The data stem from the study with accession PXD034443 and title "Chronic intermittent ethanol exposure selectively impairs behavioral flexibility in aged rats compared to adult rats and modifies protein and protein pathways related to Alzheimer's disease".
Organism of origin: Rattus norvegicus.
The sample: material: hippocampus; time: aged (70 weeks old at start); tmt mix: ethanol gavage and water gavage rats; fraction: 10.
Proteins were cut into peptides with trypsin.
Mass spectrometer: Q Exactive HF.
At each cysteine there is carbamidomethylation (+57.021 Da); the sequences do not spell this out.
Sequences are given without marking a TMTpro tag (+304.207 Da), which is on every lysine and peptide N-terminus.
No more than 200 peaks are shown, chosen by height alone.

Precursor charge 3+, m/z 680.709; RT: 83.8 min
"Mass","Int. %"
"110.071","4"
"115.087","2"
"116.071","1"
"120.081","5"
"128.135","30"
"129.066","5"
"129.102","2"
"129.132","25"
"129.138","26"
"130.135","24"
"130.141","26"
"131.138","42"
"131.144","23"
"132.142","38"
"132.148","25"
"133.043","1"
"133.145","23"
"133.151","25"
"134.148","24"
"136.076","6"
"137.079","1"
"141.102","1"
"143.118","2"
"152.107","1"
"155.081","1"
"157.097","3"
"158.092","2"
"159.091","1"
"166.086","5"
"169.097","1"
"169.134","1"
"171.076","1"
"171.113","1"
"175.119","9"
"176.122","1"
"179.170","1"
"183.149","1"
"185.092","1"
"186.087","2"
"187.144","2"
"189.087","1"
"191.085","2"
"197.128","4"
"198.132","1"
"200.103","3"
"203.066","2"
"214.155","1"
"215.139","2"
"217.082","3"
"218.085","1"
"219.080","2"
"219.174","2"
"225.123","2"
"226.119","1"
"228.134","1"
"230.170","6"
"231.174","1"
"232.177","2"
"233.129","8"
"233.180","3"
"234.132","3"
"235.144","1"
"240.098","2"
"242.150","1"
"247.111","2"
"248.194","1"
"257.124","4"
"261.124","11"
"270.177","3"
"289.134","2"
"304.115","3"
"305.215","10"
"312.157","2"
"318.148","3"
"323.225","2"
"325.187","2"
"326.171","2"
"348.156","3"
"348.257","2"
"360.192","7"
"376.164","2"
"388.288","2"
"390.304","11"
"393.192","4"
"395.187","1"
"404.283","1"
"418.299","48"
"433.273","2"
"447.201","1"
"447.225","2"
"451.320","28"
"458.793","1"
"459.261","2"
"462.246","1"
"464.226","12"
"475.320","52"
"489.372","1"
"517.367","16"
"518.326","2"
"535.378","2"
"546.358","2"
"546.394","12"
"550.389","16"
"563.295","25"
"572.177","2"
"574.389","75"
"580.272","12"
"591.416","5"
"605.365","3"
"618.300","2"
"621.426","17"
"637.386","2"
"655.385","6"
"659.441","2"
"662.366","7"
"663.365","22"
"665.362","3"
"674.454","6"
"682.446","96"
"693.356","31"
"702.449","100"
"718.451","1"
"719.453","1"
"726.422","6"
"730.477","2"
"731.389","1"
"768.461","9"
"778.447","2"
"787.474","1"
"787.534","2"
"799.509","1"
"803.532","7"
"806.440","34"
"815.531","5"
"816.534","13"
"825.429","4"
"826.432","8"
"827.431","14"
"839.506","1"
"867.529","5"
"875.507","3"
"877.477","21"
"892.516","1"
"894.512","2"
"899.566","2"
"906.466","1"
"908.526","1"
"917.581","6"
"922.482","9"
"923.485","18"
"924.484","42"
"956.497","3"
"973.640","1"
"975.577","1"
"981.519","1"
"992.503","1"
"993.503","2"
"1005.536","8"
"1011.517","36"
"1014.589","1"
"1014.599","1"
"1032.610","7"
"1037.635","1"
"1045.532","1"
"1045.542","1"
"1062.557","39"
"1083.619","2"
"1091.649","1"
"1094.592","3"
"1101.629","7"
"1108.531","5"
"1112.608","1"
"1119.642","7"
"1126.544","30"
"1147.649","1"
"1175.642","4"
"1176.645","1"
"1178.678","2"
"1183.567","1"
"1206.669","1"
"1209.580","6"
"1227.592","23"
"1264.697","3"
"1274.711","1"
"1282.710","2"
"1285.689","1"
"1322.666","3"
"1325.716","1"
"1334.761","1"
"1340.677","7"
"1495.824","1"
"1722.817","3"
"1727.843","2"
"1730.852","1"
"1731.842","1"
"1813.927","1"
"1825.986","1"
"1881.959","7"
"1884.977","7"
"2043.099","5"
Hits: {"IGVQLTDSPYVVASMR": "confident, 99%"}
Matched intensity: 47%
Bonds covered: 12 of 15
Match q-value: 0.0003
Order not shown by the fragments: T6-S8, S14-M15
Labelled peaks:
702.449: b(4)
574.389: b(3)
475.320: b(2)
418.299: b(1)
131.138: reporter
132.142: reporter
128.135: reporter
129.138: reporter
130.141: reporter
129.132: reporter
132.148: reporter
133.151: reporter
563.295: y(5)
130.135: reporter
134.148: reporter
133.145: reporter
131.144: reporter
546.394: a(3)
464.226: y(4)
390.304: a(1)
305.215: tag ion
922.482: y(8)
175.119: y(1)
360.192: internal PYV
662.366: y(6)
674.454: a(4)
136.076: immonium Y
815.531: b(5)
825.429: y(7)
393.192: y(3)
348.156: internal SPY
304.115: internal TDS
787.534: a(5)
459.261: internal PYVV
158.092: y(1)-NH3
376.164: y(3)-NH3
289.134: y(2)-NH3
447.225: internal SPYV
447.201: y(4)-NH3
176.122: y(1) isotope
1014.589: b(7)-NH3
137.079: immonium Y isotope